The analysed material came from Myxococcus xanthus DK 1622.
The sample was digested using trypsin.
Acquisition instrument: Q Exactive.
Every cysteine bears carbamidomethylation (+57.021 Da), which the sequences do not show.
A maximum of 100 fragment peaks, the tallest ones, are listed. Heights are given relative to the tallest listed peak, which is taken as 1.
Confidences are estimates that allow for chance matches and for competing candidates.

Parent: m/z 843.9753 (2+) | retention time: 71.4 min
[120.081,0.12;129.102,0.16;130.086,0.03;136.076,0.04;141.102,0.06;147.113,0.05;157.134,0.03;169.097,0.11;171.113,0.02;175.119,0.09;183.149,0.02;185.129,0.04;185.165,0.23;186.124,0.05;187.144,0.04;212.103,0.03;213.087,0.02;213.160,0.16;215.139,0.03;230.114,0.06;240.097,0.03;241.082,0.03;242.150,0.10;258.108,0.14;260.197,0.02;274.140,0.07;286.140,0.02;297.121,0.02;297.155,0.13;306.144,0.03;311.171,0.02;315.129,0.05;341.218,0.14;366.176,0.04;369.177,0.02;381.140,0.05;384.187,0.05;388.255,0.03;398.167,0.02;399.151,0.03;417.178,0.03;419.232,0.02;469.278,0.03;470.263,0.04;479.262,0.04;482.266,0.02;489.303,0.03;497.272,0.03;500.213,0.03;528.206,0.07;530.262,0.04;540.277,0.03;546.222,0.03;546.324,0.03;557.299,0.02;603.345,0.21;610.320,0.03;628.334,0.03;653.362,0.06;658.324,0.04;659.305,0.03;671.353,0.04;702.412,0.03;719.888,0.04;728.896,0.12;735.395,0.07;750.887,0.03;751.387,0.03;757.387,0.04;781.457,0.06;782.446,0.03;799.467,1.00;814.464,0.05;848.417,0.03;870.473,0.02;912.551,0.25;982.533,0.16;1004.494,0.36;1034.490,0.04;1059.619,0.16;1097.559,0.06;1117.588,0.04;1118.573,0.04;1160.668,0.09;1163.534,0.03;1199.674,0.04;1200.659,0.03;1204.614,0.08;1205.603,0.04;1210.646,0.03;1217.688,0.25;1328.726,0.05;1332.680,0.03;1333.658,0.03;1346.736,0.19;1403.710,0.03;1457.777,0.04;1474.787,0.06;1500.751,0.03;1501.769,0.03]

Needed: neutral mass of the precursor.
Neutral mass = 2 × (m/z − 1.00728) = 1685.936 Da.

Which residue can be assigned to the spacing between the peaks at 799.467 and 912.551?
The gap is 113.084, which matches leucine or isoleucine (L/I), residue mass 113.084.

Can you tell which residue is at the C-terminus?
Lysine, i.e. K.

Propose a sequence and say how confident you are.
VLQEGTFLPVGGTQLK
Match confidence: near certain, 99%

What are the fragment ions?
799.467 = y8, 1217.688 = y12, 912.551 = y9, 185.165 = a2, 603.345 = y6, 1346.736 = y13, 1059.619 = y10, 129.102 = y1-H2O, 213.160 = b2, 258.108 = QE internal, 341.218 = b3, 120.081 = imm F, 728.896 = y14-H2O^2, 242.150 = LQ internal, 1160.668 = y11, 781.457 = y8-H2O, 230.114 = TQ internal, 1474.787 = y14, 147.113 = y1, 1328.726 = y13-H2O, 315.129 = QEG internal, 470.263 = b4, 757.387 = b7-H2O, 1199.674 = y12-H2O, 540.277 = PVGGTQ internal, 702.412 = y7, 306.144 = GTF internal, 130.086 = y1-NH3, 546.324 = y5, 240.097 = QE-H2O internal, 489.303 = y4, 628.334 = b6, 782.446 = y8-NH3, 212.103 = TQ-H2O internal, 388.255 = y3, 1200.659 = y12-NH3, 610.320 = b6-H2O, 870.473 = b8-H2O, 419.232 = GTFL internal, 260.197 = y2, 311.171 = PVGG internal, 297.121 = QEG-H2O internal
Further peaks fit a co-eluting peptide: GKPAQSLPGDWNIFR/2 at m/z 843.44, with 175.119 = y1, 186.124 = b2, 735.395 = y5, 1004.494 = y8, 1204.614 = y10, 1403.710 = y12, 1500.751 = y13